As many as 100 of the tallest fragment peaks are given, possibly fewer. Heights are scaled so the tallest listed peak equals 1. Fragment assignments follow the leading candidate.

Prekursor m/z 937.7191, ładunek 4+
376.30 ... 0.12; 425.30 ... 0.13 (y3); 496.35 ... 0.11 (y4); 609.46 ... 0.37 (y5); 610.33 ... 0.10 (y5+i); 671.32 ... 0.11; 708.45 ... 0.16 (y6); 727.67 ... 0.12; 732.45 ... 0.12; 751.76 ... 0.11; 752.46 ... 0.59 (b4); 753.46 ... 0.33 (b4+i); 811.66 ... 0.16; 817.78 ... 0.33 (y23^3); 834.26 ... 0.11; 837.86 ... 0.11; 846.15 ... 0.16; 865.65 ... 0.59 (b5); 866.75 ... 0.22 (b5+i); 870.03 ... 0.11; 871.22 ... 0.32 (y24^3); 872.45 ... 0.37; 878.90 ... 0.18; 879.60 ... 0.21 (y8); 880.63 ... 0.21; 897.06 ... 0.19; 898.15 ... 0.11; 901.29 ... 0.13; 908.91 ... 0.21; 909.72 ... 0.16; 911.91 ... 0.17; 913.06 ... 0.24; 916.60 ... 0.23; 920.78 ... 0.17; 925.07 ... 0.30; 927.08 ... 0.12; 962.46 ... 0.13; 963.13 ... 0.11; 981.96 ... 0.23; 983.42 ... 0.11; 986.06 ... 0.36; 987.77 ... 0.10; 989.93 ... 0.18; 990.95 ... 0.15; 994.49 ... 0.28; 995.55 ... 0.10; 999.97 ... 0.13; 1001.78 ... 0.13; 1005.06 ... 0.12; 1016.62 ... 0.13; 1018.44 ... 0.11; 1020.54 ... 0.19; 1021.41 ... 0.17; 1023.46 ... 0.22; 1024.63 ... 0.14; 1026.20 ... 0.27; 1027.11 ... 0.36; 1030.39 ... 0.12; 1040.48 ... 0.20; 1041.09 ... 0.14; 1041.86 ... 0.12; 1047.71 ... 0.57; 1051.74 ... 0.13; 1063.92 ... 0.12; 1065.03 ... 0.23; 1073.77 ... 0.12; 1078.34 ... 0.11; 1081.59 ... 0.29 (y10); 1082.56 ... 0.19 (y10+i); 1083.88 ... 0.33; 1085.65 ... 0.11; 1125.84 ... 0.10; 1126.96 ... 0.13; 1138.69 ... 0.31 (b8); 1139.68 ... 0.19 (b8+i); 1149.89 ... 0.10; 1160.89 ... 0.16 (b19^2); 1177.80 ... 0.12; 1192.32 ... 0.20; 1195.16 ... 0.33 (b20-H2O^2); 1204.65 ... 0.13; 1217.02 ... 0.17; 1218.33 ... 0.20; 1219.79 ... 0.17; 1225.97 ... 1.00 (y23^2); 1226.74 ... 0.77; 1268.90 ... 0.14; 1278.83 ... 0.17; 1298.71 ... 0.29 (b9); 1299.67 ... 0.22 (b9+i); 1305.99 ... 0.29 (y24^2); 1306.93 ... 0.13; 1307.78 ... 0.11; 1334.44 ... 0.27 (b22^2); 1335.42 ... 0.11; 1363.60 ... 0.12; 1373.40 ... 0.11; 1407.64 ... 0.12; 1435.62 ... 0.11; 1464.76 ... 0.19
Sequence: [TMT6plex]-FFLDIASDC[Carbamidomethyl]PTSDAVNHSLSFISDGNVLALHR [99%]
Chemical formula: C163[13C]4H256N43[15N]O52S | Calculated mass: 3746.8566 Da | Error: -2.5 ppm | Explained intensity: 34% | Cleavages seen: 11 of 31 | Taxon: Homo sapiens

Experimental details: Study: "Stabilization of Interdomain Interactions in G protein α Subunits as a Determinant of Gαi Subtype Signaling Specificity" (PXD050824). Material from Homo sapiens was analysed. On-bead tryptic digestion of proximity-labeled proteins, TMT 11-plex labeling, high-pH reversed-phase fractionation into eight fractions; nanoLC C18 50 cm, Orbitrap Fusion with multinotch SPS-MS3 quantitation. Proteins were cut into peptides with trypsin. Setup: Orbitrap Fusion, CID. Low-resolution MS/MS; allow 0.5 m/z on fragment masses.